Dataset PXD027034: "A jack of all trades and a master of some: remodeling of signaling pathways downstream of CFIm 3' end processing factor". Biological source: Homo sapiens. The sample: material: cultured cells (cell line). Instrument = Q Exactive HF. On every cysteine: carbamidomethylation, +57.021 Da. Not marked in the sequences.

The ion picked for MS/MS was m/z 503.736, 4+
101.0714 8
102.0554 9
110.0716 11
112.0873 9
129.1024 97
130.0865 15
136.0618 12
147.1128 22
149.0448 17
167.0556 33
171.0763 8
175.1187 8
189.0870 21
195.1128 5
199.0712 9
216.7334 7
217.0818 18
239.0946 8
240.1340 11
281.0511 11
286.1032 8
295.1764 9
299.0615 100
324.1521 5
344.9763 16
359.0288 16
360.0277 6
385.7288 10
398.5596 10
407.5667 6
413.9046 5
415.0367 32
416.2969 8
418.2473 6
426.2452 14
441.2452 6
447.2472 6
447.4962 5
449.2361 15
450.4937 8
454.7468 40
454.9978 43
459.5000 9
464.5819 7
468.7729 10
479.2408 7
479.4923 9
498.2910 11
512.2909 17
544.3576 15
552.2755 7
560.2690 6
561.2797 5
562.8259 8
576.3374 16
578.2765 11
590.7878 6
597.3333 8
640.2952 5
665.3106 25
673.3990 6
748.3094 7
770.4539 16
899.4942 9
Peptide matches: none found